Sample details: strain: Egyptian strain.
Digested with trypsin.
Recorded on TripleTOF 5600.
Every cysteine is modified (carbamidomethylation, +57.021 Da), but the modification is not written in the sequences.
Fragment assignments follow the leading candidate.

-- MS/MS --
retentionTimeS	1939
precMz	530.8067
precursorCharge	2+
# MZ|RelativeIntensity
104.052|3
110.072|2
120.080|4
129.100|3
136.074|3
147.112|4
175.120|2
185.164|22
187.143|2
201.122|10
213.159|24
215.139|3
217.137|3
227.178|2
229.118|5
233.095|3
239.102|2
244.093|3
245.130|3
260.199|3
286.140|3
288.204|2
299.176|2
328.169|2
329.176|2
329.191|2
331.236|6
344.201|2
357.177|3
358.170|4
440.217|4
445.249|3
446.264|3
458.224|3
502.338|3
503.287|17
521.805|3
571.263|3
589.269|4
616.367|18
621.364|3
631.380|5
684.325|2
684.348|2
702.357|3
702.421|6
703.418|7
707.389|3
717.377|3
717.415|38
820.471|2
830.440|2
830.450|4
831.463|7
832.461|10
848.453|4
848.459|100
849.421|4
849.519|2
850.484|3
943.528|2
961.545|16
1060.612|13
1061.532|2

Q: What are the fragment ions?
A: 147.112 = y1; 260.199 = y2; 331.236 = y3; 446.264 = y4; 503.287 = y5; 616.367 = y6; 717.415 = y7; 848.453 = y8; 961.545 = y9; 213.159 = b2; 344.201 = b3; 445.249 = b4; 830.440 = y8-H2O; 943.528 = y9-H2O; 185.164 = a2; 521.805 = parent-H2O++; 1060.612 = parent; 244.093 = internal GDA; 286.140 = internal LGD; 357.177 = internal LGDA; 104.052 = Imm-M

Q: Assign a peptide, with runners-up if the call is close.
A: VLMTLGDAIK - 99%

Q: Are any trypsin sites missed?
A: No, none.

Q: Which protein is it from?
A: Copper transport protein ATOX1 (ATX1, A0A922LIZ3), residues 71 to 80; the same sequence is also encoded elsewhere (other genes: 1).